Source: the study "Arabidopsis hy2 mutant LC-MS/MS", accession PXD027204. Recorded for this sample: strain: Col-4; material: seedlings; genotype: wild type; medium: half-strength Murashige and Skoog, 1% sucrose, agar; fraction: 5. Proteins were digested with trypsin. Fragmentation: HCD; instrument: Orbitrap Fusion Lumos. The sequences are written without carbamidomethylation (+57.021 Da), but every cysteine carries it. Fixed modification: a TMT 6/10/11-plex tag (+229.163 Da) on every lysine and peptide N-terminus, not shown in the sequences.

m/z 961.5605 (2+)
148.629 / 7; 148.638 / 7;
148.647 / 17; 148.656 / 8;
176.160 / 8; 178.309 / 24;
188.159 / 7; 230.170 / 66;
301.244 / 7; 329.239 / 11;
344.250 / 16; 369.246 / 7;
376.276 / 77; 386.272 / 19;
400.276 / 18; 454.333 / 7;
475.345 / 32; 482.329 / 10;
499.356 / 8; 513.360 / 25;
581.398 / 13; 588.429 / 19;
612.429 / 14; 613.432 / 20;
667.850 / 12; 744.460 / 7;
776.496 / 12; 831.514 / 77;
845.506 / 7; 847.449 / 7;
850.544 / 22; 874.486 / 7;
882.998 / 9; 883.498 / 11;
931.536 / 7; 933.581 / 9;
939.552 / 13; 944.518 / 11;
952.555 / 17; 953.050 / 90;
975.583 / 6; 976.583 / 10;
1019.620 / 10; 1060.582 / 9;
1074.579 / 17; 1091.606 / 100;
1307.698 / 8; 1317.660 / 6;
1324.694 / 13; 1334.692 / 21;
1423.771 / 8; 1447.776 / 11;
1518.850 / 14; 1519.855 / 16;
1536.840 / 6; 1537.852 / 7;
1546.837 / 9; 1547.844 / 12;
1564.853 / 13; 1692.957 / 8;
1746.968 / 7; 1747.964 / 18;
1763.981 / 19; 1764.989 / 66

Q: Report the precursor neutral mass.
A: 1921.106 Da, obtained as 2 × (m/z − 1.00728).

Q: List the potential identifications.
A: RLVYTNDGGEIVK (very strong)

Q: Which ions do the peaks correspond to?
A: 376.276 [y1] | 475.345 [y2] | 588.429 [y3] | 831.514 [y6] | 1060.582 [y8] | 1324.694 [y10] | 1423.771 [y11] | 1536.840 [y12] | 386.272 [b1] | 499.356 [b2] | 976.583 [b6] | 1091.606 [b7] | 1334.692 [b10] | 667.850 [b10++] | 1447.776 [b11] | 1546.837 [b12] | 1518.850 [y12-H2O] | 482.329 [b2-NH3] | 581.398 [b3-NH3] | 744.460 [b4-NH3] | 845.506 [b5-NH3] | 1074.579 [b7-NH3] | 1317.660 [b10-NH3] | 952.555 [prec-H2O++] | 953.050 [prec-NH3++] | 230.170 [tag ion] | 1519.855 [y12-H2O isotope] | 1537.852 [y12 isotope] | 1547.844 [b12 isotope]

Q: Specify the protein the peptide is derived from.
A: Ferredoxin--NADP reductase, leaf isozyme 1, chloroplastic (LFNR1, Q9FKW6), residues 163 to 175 (shared; other genes: 4).

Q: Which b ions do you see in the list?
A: b1, b2, b6, b7, b10, b11 and b12.

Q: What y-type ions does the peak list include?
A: y1, y2, y3, y6, y8, y10, y11 and y12.